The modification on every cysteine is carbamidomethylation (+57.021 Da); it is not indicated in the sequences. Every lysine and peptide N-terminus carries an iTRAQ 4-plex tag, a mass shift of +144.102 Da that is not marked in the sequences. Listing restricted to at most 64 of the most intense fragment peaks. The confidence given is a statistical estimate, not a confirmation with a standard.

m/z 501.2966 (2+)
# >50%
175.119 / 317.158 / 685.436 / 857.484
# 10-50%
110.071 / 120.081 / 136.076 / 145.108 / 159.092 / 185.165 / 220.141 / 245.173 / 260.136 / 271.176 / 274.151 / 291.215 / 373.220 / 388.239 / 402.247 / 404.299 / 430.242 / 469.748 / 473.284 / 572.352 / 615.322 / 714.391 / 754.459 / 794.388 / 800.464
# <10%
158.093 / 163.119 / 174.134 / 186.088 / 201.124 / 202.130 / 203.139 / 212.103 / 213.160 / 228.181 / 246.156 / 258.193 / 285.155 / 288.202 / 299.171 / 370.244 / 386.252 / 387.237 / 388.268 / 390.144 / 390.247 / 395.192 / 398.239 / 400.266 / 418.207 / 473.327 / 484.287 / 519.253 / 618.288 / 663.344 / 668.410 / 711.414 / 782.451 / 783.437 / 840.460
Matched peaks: 175.119: y1 +R | 288.202: y2 +I | 572.352: y5 +ANV | 685.436: y6 +L | 800.464: y7 +N[Deamidated] | 202.130: b1 +G | 317.158: b2 +N[Deamidated] | 430.242: b3 +L | 615.322: b5 +AN | 714.391: b6 +V | 158.093: y1-NH3 | 271.176: y2-NH3 | 370.244: y3-NH3 | 484.287: y4-NH3 | 668.410: y6-NH3 | 783.437: y7-NH3 | 174.134: a1 | 402.247: a3 | 185.165: VI-CO internal | 186.088: AN internal | 213.160: VI internal | 285.155: ANV internal | 299.171: LAN internal | 398.239: LANV internal | 145.108: intact tag
Peptide call: GN[Deamidated]LANVIR
Assignment confidence: 99%
Explained intensity: 50%; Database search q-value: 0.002; Observed mass: 1000.579 Da; Order not fixed by the main ion series: A4-N5

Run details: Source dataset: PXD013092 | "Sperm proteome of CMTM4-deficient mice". Sample species: Mus musculus. Sample conditions: material: sperm; itraq mix: Cmtm4 knockout and wild type. Digest: trypsin. MS/MS acquired on Q Exactive.